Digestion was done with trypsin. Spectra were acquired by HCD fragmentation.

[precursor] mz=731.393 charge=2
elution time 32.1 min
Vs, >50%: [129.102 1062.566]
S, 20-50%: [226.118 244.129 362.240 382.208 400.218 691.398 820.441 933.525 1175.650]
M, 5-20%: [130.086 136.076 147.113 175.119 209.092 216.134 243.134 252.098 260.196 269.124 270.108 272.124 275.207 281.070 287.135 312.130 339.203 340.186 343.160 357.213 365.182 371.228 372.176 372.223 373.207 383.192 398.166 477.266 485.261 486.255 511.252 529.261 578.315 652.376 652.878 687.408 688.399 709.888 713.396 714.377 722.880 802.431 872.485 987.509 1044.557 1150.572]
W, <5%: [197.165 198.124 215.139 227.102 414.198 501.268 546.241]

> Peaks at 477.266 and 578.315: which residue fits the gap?
The difference is 101.049, which corresponds to threonine (T), residue mass 101.048.

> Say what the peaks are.
- y1 +K, 147.113
- y2 +K, 275.207
- y3 +S, 362.240
- y4 +D, 477.266
- y5 +T, 578.315
- y6 +I, 691.398
- y7 +E, 820.441
- y8 +L, 933.525
- y9 +E, 1062.566
- y10 +L, 1175.650
- y11^2 +K, 652.376
- b2 +(carb)-DK, 287.135
- b3 +L, 400.218
- b4 +E, 529.261
- y1-H2O, 129.102
- y1-NH3, 130.086
- y7-H2O, 802.431
- y9-H2O, 1044.557
- b2-H2O, 269.124
- b2-NH3, 270.108
- b3-H2O, 382.208
- b3-NH3, 383.192
- b4-H2O, 511.252
- a3, 372.223
- a4, 501.268
- parent-NH3^2, 722.880
- internal SK-H2O, 198.124
- internal IT, 215.139
- internal SK, 216.134
- internal LE, 243.134
- internal KLE, 371.228
- internal ELE, 372.176
- internal LELE, 485.261
- y11^2 isotope, 652.878

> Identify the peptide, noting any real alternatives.
1. (carb)-DKLELEITDSKK | 99%

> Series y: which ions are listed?
y1, y2, y3, y4, y5, y6, y7, y8, y9, y10 and y11.

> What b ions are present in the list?
b2, b3 and b4.